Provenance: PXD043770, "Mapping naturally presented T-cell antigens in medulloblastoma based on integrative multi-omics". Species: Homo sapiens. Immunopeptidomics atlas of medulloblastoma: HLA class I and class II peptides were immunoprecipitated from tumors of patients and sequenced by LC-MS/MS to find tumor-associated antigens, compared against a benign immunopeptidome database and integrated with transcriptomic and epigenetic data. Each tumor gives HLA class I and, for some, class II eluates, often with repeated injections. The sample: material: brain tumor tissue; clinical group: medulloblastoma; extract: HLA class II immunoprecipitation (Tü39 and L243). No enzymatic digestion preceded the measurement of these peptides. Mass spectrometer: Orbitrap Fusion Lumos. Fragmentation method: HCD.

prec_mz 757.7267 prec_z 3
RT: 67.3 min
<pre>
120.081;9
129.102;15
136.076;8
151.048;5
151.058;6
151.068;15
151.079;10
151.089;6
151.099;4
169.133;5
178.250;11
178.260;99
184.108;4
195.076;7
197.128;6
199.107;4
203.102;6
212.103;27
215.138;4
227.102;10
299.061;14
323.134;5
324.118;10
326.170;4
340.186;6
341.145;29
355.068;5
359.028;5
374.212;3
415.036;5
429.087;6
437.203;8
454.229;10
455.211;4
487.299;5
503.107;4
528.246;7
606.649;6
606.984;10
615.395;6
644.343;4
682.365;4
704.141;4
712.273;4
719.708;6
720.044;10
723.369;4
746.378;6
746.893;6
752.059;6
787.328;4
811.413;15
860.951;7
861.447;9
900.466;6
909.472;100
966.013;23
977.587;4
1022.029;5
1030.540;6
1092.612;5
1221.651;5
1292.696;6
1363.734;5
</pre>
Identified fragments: imm(Y) = 136.076, PV-CO internal = 169.133, a2 = 184.108, b2-NH3 = 195.076, PV internal = 197.128, PE-CO internal = 199.107, b2 = 212.103, PE internal = 227.102, b3-H2O = 323.134, b3-NH3 = 324.118, PVE internal = 326.170, PEL internal = 340.186, b3 = 341.145, y3 = 374.212, b4-NH3 = 437.203, b4 = 454.229, PVEE internal = 455.211, y4 = 487.299, y5 = 615.395, y17+++ = 644.343, y12++ = 682.365, y19+++ = 719.708, y19+++ 13C = 720.044, y13++ = 746.893, y14++ = 811.413, y15++ = 860.951, y15++ 13C = 861.447, y16-H2O++ = 900.466, y16++ = 909.472, y17++ = 966.013, y8 = 977.587, y18-NH3++ = 1022.029, y18++ = 1030.540, y9 = 1092.612, y10 = 1221.651, y11 = 1292.696, y12 = 1363.734
Best candidate: NPELPVEEAAEDYAKKLRQA, probability 99%
Calculated mass: 2270.1543 Da
Mass error: +1.8 ppm
Intensity explained: 58%
Bond coverage: 15 of 19
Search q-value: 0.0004
Organism: Homo sapiens
Stretches of unproven order: Y13-K15, R18-A20